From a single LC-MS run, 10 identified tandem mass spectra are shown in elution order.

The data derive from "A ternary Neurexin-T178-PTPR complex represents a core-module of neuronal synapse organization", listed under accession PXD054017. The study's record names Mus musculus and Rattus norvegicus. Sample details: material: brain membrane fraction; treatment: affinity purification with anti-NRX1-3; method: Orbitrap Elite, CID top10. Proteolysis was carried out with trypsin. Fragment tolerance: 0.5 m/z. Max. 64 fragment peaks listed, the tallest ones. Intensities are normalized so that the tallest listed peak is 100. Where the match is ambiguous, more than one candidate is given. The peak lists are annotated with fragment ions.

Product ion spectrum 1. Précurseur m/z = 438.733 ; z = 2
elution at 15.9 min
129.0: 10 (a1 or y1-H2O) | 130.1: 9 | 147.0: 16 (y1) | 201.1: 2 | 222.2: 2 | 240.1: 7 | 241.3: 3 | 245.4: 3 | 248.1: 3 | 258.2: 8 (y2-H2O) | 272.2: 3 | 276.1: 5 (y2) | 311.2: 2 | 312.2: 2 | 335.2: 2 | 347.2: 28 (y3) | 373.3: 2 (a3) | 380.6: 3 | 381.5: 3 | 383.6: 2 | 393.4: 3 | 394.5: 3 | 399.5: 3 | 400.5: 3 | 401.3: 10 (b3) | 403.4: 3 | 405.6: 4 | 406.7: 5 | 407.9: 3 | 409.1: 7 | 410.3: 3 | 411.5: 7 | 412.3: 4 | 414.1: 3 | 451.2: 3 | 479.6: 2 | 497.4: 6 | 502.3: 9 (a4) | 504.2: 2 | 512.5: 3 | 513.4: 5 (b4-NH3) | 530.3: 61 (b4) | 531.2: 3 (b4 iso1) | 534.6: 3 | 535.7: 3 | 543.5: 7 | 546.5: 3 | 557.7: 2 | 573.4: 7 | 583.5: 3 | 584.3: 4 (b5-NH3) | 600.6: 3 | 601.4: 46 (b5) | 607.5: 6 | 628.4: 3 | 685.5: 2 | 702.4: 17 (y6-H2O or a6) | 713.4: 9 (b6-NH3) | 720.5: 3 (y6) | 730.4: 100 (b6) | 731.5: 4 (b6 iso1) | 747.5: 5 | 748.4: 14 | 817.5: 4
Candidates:
#1 RLMEAEK - high
Chemical formula: C36H65N11O12S | Matched intensity: 66% | Bond coverage: 5 of 6 | Order not fixed by the main ion series: L2-M3

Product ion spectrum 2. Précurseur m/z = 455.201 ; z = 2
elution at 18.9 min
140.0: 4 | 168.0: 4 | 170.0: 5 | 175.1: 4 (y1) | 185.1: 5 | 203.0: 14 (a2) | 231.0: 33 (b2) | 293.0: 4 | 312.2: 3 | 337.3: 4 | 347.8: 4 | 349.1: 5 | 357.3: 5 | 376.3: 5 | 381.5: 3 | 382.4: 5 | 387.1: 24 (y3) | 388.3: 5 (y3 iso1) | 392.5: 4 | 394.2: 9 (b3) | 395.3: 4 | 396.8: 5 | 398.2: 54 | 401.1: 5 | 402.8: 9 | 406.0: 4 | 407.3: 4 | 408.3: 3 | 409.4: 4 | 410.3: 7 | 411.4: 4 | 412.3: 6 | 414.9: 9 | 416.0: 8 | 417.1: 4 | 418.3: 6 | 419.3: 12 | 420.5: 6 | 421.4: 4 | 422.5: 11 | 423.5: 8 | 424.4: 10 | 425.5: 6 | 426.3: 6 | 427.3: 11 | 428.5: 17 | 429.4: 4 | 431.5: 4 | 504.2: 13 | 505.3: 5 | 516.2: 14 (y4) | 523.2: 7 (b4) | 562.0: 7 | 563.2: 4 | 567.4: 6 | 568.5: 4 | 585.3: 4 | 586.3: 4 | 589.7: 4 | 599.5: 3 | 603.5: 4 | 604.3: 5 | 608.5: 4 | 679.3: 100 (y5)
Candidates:
#1 TEYEPDR - fairly high
Chemical formula: C38H56N10O16 | Matched intensity: 37% | Bond coverage: 4 of 6 | Order not fixed by the main ion series: T1-E2, P5-D6

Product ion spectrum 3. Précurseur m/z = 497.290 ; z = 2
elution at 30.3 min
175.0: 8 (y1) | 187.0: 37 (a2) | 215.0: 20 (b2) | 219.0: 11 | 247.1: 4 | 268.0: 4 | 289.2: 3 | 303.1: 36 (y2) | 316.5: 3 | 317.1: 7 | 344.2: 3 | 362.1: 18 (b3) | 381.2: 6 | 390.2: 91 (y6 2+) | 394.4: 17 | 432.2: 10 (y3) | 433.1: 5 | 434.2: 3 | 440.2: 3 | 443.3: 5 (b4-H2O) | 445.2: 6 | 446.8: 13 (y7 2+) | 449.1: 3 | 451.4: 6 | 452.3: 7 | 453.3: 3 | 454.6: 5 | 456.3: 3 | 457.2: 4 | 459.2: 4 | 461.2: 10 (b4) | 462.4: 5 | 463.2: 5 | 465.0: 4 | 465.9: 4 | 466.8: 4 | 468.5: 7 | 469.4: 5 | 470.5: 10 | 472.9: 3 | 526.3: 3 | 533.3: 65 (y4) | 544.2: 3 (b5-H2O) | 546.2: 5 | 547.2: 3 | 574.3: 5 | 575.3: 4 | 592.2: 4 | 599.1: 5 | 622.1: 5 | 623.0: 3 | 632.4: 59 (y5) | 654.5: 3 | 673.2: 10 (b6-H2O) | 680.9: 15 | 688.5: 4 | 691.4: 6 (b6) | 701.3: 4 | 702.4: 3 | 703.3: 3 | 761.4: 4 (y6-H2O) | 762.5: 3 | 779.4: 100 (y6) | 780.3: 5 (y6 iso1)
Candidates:
#1 TLFVTEKR - high
Chemical formula: C45H76N12O13 | Matched intensity: 68% | Bond coverage: 7 of 7 | Order not fixed by the main ion series: none

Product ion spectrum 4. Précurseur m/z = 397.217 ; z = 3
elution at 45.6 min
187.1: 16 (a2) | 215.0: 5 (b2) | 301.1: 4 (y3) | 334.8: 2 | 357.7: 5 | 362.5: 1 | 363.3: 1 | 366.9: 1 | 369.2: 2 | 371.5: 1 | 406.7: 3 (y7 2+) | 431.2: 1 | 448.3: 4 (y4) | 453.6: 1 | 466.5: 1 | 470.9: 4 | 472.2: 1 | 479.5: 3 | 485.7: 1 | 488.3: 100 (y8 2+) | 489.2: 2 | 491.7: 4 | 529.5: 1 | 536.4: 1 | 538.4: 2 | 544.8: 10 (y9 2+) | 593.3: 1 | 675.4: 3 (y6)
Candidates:
#1 TLYHNLFGPK - high
Chemical formula: C57H84N14O14 | Matched intensity: 80% | Bond coverage: 6 of 9 | Order not fixed by the main ion series: N5-L6, G8-K10

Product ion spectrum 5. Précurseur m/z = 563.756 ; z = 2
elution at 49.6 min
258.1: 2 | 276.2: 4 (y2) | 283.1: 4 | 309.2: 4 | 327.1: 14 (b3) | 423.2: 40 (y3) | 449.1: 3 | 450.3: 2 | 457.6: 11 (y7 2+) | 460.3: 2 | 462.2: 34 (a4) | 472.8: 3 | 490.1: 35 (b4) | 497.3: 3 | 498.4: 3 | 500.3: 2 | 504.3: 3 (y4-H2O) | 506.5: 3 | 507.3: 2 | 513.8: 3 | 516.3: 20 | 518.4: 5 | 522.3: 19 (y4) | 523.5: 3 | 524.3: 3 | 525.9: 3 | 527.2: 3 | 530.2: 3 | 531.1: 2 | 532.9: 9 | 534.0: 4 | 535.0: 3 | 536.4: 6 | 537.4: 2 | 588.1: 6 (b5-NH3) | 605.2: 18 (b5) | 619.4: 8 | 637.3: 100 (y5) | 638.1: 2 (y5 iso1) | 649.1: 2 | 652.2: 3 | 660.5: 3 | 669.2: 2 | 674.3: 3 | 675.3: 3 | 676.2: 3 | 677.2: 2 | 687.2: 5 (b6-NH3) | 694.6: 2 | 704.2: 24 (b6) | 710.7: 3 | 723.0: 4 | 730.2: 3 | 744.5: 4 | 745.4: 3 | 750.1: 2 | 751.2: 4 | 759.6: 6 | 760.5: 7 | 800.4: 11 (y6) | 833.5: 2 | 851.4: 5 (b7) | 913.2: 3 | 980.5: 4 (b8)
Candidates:
#1 (pyro)-QTNYDVFEK - high
Chemical formula: C51H71N11O18 | Matched intensity: 65% | Bond coverage: 7 of 8 | Order not fixed by the main ion series: Q1-T2

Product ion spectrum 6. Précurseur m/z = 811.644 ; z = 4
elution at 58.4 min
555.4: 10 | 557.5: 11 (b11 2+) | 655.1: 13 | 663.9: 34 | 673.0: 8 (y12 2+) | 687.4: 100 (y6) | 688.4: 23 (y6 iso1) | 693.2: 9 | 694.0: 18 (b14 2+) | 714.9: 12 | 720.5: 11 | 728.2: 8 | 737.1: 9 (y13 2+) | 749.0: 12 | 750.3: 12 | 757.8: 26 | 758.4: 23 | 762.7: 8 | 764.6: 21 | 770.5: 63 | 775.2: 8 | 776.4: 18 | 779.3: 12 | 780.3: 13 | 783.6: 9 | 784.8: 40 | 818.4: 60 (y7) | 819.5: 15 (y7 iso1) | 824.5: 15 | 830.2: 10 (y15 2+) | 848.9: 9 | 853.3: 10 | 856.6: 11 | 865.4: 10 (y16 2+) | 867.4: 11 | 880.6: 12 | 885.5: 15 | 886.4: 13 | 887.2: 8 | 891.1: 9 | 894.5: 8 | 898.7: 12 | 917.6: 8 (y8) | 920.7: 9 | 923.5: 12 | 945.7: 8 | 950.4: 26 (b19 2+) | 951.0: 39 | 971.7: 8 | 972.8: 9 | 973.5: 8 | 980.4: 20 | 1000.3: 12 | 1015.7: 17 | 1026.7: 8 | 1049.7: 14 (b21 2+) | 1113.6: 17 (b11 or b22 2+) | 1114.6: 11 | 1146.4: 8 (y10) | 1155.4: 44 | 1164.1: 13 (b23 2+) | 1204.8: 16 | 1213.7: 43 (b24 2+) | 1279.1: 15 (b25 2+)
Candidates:
#1 AADGPGDRFIIGESQAGEQPTQTVMPGQVMR - fairly high
Chemical formula: C136H219N41O47S2 | Matched intensity: 36% | Bond coverage: 10 of 30 | Order not fixed by the main ion series: A1-I11, G12-S14, G17-E18, P20-T21, Q22-T23, P26-R31

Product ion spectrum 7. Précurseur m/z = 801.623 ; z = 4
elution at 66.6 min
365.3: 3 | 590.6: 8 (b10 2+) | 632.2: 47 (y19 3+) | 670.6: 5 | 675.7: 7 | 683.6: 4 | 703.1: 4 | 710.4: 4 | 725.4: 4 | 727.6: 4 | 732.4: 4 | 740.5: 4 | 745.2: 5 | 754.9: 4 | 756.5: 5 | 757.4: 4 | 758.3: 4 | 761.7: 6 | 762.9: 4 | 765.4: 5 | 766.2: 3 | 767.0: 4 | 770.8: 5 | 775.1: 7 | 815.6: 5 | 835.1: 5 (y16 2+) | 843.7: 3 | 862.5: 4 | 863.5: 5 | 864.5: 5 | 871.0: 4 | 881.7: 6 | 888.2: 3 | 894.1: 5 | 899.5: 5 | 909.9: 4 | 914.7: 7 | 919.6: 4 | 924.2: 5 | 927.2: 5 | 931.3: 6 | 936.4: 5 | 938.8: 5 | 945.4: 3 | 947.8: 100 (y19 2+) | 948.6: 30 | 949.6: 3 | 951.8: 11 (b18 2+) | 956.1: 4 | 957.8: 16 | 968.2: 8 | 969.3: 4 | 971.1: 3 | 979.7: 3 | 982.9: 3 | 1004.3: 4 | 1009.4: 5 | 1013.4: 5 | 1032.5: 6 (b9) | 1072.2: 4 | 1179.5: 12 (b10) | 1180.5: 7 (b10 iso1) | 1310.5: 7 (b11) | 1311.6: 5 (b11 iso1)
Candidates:
#1 IYAEDPDNNFMPGAGPLVHLSTPSADMSTR - fairly high
Chemical formula: C138H211N37O47S2 | Matched intensity: 43% | Bond coverage: 5 of 29 | Organism: Mus musculus | Order not fixed by the main ion series: I1-N9, P12-A14, G15-V18, H19-R30

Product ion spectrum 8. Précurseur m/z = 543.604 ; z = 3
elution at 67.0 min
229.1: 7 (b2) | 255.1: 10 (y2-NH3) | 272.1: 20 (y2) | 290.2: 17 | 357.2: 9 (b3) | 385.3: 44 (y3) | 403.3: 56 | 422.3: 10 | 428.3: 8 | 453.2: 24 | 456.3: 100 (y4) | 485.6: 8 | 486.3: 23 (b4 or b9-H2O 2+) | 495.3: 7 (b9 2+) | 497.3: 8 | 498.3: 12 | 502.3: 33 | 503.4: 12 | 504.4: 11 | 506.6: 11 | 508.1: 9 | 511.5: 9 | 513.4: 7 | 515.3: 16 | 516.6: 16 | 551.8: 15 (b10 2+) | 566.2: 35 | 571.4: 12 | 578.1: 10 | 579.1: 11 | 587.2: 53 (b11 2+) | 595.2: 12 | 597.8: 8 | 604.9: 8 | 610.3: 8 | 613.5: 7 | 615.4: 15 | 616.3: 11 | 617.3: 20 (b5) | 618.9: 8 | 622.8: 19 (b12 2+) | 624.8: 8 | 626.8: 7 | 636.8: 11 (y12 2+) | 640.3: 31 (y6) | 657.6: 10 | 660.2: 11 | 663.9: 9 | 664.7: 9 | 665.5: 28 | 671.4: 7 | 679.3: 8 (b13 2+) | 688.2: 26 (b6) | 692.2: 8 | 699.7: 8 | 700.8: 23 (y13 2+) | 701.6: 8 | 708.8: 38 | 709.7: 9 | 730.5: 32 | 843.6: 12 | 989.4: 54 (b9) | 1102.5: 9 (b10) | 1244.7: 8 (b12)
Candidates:
#1 DLQEMAGDEIAALPR - high
Chemical formula: C68H113N19O25S | Matched intensity: 45% | Bond coverage: 9 of 14 | Order not fixed by the main ion series: D1-L2, E4-M5, G7-E9, P14-R15

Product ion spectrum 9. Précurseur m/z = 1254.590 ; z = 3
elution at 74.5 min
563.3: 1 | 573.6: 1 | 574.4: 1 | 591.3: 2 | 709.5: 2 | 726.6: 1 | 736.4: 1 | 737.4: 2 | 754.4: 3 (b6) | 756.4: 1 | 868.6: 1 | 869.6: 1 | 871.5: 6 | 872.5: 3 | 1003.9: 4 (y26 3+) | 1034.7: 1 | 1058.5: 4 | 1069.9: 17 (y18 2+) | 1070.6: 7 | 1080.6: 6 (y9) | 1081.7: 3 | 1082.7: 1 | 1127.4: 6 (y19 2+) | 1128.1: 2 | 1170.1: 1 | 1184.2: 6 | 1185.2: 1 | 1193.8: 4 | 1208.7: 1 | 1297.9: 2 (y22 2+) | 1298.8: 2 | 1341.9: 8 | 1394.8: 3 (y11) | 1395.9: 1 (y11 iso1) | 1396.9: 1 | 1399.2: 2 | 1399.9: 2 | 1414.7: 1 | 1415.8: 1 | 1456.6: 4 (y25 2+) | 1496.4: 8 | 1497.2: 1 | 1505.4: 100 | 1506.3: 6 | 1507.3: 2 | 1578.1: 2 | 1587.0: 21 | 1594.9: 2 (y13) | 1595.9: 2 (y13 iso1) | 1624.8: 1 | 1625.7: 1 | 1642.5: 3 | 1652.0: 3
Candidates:
#1 LAYNEYPDDSLDLDPSMLDSIWKPDLFFANEK - fairly high
Chemical formula: C172H249N37O56S | Matched intensity: 18% | Bond coverage: 8 of 31 | Order not fixed by the main ion series: L1-Y6, D8-S10, L11-L13, P15-D19, S20-I21, W22-K23, P24-K32

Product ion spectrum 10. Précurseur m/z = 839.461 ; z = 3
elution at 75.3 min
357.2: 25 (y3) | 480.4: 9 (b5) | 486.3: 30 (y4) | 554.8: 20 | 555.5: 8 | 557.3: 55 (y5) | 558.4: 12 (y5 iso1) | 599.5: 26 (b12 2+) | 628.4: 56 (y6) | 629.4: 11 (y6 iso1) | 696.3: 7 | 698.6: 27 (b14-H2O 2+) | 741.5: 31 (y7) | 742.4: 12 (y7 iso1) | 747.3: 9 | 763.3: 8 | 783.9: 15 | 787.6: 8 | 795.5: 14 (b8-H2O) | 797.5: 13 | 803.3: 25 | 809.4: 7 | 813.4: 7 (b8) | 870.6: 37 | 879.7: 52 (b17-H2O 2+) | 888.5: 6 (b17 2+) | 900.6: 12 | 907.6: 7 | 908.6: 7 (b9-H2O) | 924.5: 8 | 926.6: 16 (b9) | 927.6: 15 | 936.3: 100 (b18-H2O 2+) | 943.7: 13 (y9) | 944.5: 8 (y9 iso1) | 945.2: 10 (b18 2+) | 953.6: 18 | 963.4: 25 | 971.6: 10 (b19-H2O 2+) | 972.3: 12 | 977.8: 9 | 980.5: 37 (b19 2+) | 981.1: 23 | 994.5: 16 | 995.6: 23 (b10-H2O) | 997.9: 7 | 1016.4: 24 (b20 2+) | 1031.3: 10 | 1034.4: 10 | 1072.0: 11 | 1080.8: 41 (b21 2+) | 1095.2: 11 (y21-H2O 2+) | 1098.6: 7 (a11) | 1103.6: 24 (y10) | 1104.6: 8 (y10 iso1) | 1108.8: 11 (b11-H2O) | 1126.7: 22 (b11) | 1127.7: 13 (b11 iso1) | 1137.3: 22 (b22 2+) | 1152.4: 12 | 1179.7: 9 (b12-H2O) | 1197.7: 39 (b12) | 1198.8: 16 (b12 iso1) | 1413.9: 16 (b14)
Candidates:
#1 VPLGIFSVLSLASEC(cam)TTLAAELPK - high
Chemical formula: C114H190N26O35S | Matched intensity: 71% | Bond coverage: 13 of 23 | Order not fixed by the main ion series: V1-I5, F6-V8, S10-L11, S13-E14, P23-K24